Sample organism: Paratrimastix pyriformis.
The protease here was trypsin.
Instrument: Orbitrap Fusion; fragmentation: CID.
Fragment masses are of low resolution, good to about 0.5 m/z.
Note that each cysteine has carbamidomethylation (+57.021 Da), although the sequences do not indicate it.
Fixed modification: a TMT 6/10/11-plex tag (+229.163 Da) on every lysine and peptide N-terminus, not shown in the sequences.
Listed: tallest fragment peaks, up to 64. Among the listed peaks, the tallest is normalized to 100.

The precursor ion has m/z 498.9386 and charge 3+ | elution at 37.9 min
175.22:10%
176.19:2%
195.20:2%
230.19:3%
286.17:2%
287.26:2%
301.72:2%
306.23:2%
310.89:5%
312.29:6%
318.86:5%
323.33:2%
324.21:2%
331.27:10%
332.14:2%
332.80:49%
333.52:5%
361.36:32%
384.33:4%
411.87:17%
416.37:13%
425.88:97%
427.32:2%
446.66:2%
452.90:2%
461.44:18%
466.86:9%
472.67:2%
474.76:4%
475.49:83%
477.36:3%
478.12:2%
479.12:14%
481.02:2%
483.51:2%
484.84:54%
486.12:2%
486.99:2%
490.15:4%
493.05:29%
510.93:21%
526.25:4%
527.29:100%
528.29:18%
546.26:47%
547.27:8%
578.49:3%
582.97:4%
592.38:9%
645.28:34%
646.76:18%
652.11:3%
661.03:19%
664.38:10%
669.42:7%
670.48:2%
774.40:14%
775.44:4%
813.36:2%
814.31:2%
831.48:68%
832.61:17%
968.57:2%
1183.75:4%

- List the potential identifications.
  TPVHGEVAYHR
Match probability: 0.99
Also possible: n/a

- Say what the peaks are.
  527.29 b3
425.88 b6(2+)
475.49 b7(2+) or y3
831.48 y7
484.84 y8(2+)
332.80 b4(2+)
546.26 y4
645.28 y5
361.36 b5(2+)
493.05 precursor-H2O(3+)
510.93 b8(2+)
661.03 b10(2+)
832.61 y7 isotope
774.40 y6
416.37 y7(2+)
331.27 b1
664.38 b4
175.22 y1
592.38 b9(2+)
547.27 y4 isotope
312.29 y2
582.97 y10(2+)
775.44 y6 isotope
1183.75 b9
323.33 y5(2+)
813.36 y7-H2O
968.57 y8

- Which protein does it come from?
  EGF-like domain-containing protein (PAPYR_5068, A0ABQ8UMT4), residues 307 to 317.

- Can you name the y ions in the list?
  y1, y2, y4, y5, y6, y7, y8 and y10.

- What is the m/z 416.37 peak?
  That peak, m/z 416.37, is y7(2+): the last 7 residues (GEVAYHR), charge 2+.